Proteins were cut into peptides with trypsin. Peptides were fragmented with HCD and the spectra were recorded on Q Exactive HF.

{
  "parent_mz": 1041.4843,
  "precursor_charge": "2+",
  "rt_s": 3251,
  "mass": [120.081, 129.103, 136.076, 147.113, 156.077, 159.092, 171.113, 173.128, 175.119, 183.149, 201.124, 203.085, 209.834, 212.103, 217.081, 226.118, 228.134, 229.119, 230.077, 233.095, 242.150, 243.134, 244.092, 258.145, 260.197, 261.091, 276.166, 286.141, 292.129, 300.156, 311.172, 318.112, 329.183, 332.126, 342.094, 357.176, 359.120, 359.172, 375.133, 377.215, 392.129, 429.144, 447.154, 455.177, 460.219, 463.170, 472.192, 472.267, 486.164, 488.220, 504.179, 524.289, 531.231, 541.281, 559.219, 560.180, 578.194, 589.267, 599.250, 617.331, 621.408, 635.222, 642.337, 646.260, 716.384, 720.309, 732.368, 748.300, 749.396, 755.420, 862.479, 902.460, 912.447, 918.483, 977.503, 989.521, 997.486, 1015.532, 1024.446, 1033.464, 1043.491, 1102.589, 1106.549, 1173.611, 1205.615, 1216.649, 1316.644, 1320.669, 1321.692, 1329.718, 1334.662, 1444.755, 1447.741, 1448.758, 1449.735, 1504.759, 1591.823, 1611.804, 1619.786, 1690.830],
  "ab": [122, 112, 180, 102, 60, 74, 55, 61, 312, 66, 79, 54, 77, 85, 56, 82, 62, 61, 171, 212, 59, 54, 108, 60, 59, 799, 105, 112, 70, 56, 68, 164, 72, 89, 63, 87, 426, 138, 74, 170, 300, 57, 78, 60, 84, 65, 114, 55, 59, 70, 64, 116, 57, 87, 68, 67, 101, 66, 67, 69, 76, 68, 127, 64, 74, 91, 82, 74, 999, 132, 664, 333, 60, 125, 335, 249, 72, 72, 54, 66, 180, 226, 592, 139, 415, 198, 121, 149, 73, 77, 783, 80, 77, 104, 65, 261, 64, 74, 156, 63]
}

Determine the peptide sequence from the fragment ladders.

With a charge of 2+, the precursor at m/z 1041.4843 amounts to 2080.954 Da as a neutral molecule.

y ions: C-terminus first, starting mass water plus a proton (19.018):
y1 175.119: +156.101 = R
y2 276.166: +101.047 = T
y3 377.215: +101.049 = T
y4 524.289: +147.074 = F
y6 749.396: +225.107 = maybe P + Q; order not shown
y7 862.479: +113.083 = L/I
y8 977.503: +115.024 = D
y9 1106.549: +129.046 = E
y10 1205.615: +99.066 = V
y11 1334.662: +129.047 = E
y12 1447.741: +113.079 = L/I
y13 1504.759: +57.018 = G
y14 1619.786: +115.027 = D
y15 1690.830: +71.044 = A
Last y ion to MH+: 391.13 = a gap of unknown composition

Reading the b ions from the N-terminus, with a proton (1.007) as the start:
b2 261.091: +260.084 = maybe E + M; order not shown
b3 392.129: +131.038 = M
b4 463.170: +71.041 = A
b5 578.194: +115.024 = D
b6 635.222: +57.028 = G
b7 748.300: +113.078 = L/I

These steps get as far as [260.084]MADGLEVEDL[225.107]FTTR, leaving the gaps open. Leu and Ile weigh the same, so both are written L.

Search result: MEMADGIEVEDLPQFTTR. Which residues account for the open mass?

The gap of 260.084 is ME, calculated 260.083.
The gap of 225.107 is PQ, calculated 225.111.
The peptide's calculated mass is 2080.945 Da.

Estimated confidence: confident, 99%
Peak annotations:
120.081: immonium F
171.113: internal GI
175.119: y1
201.124: internal EV-CO
203.085: internal MA
226.118: internal PQ
229.119: internal EV
233.095: a2
243.134: internal IE
244.092: internal ADG
261.091: b2
276.166: y2
286.141: internal DGI
300.156: internal GIE
318.112: internal MAD
332.126: internal EMA
357.176: internal ADGI
375.133: internal MADG
377.215: y3
392.129: b3
447.154: internal EMAD
463.170: b4
524.289: y4
560.180: b5-H2O
578.194: b5
635.222: b6
720.309: a7
732.368: y6-NH3
748.300: b7
749.396: y6
862.479: y7
977.503: y8
1106.549: y9
1205.615: y10
1316.644: y11-H2O
1334.662: y11
1447.741: y12
1504.759: y13
1619.786: y14
1690.830: y15